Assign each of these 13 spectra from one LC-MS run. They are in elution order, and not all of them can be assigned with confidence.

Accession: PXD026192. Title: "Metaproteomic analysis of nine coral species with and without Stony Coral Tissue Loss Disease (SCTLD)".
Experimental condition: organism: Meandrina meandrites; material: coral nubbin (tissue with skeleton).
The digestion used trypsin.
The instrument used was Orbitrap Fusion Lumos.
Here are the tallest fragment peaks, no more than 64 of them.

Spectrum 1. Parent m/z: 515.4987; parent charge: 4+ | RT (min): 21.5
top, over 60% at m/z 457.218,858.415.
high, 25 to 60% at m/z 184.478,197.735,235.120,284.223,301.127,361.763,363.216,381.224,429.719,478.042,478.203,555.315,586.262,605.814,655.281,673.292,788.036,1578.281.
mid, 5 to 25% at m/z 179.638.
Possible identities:
#1 HYGVESEGN[Deamidated]VKPHQDPHK (possible)
#2 HYGVESEGNVKPHQDPHK picked at isotope +1 (unlikely)
Explained peaks under the best match: internal-PH 235.12, b2 301.13, y3 381.22, y7²⁺ 429.72, b4 457.22, internal-PHQD 478.20, b5 586.26, b6-H2O 655.28, b6 673.29, y7 858.42

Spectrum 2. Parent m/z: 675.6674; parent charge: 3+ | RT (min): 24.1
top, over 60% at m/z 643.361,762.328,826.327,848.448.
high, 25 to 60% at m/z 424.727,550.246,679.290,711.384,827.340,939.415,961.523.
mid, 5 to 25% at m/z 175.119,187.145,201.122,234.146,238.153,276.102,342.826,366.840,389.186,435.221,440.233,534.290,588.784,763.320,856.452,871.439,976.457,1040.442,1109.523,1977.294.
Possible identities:
#1 LKKQEEDLTLM[Oxidation]EDSNSK picked at isotope +1 (confident)
Matched intensity: 38%
Bonds covered: 6 of 16
Residues whose order the peaks leave open: L1-T9, S14-N15, S16-K17
Explained peaks: y2 234.15, y4 435.22, b9-H2O²⁺ 534.29, y5 550.25, y6 679.29, y7-CH4SO 762.33, y7 826.33, y8 939.42, y9-CH4SO 976.46

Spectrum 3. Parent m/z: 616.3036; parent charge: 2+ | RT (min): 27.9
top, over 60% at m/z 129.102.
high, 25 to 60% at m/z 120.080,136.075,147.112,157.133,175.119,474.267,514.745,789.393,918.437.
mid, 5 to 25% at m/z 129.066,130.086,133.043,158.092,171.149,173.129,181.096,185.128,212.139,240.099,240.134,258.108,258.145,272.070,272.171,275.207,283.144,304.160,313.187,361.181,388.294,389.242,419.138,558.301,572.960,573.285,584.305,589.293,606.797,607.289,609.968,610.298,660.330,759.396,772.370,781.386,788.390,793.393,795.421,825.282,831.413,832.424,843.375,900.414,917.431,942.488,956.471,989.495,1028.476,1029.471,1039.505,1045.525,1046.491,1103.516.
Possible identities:
#1 QC[Carbamidomethyl]FYEDIKK picked at isotope +1 (probable)
Matched intensity: 32%
Bonds covered: 5 of 8
Residues whose order the peaks leave open: Q1-C2, Y4-D6
Explained peaks: imm(F) 120.08, y1-H2O 129.10, y1-NH3 130.09, imm(C(cam)) 133.04, imm(Y) 136.08, y1 147.11, b2-NH3 272.07, y2 275.21, y3 388.29, b3-NH3 419.14, y6 795.42, b6-H2O 825.28, y7 942.49

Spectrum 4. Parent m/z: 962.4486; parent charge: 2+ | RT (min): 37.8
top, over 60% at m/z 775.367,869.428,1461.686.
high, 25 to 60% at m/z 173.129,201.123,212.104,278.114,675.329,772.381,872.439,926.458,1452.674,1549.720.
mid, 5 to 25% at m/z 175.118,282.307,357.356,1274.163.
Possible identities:
#1 YGGPPPNWEGPPPGTGSEK (probable)
Matched intensity: 59%
Bonds covered: 7 of 18
Residues whose order the peaks leave open: Y1-G3, P6-E9, P13-K19
Explained peaks: internal-PN 212.10, b3 278.11, y7 675.33, y8 772.38, y15²⁺ 775.37, y9 869.43, y10 926.46, y14 1452.67, y15 1549.72

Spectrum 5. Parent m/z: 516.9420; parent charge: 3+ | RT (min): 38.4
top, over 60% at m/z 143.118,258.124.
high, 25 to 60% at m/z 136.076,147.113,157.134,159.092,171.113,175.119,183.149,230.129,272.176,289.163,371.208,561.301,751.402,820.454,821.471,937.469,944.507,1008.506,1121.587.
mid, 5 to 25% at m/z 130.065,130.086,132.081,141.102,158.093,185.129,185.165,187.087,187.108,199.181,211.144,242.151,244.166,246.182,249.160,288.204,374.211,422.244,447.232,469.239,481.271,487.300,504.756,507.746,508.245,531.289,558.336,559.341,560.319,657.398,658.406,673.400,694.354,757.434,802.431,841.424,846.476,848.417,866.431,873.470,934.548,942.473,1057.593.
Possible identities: none found

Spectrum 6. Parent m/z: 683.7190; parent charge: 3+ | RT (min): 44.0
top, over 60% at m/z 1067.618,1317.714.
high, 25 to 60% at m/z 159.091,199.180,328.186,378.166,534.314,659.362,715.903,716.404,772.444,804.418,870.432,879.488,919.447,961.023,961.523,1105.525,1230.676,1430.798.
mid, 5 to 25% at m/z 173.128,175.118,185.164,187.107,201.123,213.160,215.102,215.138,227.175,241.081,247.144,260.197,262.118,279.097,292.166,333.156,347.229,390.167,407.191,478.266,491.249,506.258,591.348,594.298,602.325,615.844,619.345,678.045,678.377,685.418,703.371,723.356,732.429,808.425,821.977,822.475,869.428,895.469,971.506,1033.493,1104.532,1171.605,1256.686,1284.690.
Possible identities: unknown

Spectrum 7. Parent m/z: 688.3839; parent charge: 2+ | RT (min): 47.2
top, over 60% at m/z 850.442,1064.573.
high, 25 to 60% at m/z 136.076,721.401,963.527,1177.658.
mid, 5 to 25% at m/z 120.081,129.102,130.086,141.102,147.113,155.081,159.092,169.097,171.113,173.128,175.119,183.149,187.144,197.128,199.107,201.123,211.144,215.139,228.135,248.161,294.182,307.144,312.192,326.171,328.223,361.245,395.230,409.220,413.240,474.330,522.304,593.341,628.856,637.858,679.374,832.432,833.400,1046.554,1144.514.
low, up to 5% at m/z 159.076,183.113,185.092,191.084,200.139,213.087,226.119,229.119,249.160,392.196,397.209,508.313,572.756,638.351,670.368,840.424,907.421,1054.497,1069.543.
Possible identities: no reliable match

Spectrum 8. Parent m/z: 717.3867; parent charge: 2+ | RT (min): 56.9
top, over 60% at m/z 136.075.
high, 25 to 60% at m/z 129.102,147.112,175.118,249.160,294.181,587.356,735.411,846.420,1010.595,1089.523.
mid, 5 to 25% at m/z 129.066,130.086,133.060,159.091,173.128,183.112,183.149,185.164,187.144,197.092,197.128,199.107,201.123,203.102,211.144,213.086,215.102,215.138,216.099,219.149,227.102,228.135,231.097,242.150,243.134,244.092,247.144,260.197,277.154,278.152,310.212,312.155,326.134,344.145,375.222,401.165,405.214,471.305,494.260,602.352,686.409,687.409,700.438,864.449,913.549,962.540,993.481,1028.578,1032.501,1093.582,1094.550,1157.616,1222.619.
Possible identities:
#1 IPEMNLAFAISAR picked at isotope +1 (likely)
Explained peaks: y1 175.12, a2 183.15, b2 211.14, y7 735.41, y9 962.54, y10 1093.58, y11 1222.62

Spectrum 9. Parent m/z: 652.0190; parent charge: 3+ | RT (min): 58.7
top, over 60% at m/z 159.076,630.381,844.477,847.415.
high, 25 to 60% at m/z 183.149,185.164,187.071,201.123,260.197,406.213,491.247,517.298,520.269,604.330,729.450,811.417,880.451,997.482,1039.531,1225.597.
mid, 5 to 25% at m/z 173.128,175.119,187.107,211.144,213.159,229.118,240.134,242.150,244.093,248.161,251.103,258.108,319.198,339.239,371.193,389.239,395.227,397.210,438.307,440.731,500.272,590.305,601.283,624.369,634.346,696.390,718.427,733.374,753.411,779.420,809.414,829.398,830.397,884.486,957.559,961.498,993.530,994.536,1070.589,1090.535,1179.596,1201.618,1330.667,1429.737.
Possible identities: no confident match

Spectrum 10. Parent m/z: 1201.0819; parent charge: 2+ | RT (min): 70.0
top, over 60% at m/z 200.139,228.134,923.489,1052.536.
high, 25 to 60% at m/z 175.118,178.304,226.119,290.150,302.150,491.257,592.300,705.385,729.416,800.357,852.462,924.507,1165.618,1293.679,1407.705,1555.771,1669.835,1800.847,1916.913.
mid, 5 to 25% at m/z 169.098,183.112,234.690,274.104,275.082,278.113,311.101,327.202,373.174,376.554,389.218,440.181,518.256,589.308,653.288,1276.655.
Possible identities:
#1 NIVSADMDFNQLEAFLTSQTR picked at isotope +1 (confident)
Matched intensity: 61%
Bonds covered: 14 of 20
Residues whose order the peaks leave open: N1-I2, S4-D6, D8-F9, S18-T20
Explained peaks: y1 175.12, a2 200.14, b2 228.13, internal-SAD 274.10, b3 327.20, internal-VSAD 373.17, y4 491.26, y5 592.30, y6 705.39, y7 852.46, y8 923.49, y9 1052.54, y10 1165.62, y11-NH3 1276.66, y11 1293.68, y12 1407.71, y14 1669.84, y15 1800.85

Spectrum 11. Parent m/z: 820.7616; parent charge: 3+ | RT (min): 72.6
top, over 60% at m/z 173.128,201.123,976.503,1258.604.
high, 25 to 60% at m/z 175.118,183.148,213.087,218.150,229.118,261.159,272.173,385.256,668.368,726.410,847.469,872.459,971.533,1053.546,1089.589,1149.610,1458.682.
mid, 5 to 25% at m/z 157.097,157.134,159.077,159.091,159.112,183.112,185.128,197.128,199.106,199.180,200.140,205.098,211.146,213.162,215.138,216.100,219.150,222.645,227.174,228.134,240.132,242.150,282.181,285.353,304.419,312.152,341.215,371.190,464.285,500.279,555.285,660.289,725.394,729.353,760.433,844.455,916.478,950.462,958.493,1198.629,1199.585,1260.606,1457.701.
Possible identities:
#1 R[Methyl]VEPATGFVDGDLIESFLDLPR (possible)
#2 RVE[Methyl]PATGFVDGDLIESFLDLPR (possible)
Explained peaks under the best match: y1 175.12, b4-NH3²⁺ 240.13, y2 272.17, y3 385.26, y4 500.28, b6 668.37, b7 725.39, y6 760.43, y7 847.47, b8 872.46, y8-H2O 958.49, b9 971.53, y8 976.50, y9 1089.59, b12 1258.60

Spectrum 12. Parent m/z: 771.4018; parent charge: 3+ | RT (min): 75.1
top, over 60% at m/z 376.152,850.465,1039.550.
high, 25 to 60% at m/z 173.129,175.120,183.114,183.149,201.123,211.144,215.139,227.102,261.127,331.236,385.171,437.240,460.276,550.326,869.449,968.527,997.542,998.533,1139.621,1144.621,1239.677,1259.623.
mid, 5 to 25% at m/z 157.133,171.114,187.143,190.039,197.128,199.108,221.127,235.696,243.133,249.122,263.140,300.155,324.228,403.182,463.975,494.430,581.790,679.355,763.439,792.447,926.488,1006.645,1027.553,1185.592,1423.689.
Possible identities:
#1 ELPEPLIPYDFFSGFVEAIK picked at isotope +1 (confident)
Matched intensity: 36%
Bonds covered: 10 of 19
Residues whose order the peaks leave open: E1-L2, P3-L6, P8-Y9, G14-V16, A18-K20
Explained peaks: a2 215.14, b2 243.13, internal-VEA 300.16, internal-PLI 324.23, y3 331.24, internal-PYD 376.15, internal-LPEP 437.24, y4 460.28, internal-PEPLI 550.33, b6 679.36, y7 763.44, b7 792.45, y8 850.47, y9 997.54, y10 1144.62, y11 1259.62

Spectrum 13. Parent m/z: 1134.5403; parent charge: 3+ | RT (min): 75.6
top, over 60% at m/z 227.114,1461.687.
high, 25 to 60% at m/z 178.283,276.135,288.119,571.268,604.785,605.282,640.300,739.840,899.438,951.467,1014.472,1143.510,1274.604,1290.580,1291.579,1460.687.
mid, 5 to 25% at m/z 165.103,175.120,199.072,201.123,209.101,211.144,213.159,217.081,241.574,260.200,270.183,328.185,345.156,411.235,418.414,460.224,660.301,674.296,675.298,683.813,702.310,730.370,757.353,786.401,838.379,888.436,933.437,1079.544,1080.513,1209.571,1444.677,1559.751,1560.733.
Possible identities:
#1 FQSSAVM[Oxidation]ALQEASEAYLVGLFEDTNLC[Carbamidomethyl]AIHA (probable)
Matched intensity: 49%
Bonds covered: 12 of 30
Cleavage: one end was not made by the enzyme
Residues whose order the peaks leave open: F1-Q2, S3-A8, Q10-L17, G19-L20, T24-L26, A28-I29, H30-A31
Explained peaks: y2 227.11, internal-LVG 270.18, b2 276.14, internal-EAS 288.12, b3-H2O 345.16, y4 411.24, internal-M[Oxidation]ALQ 460.22, y5 571.27, b8 838.38, y8 899.44, b9 951.47, y9 1014.47, y10 1143.51, y11 1290.58, y11 isotope 1291.58, y13 1460.69, y13 isotope 1461.69, y14 1559.75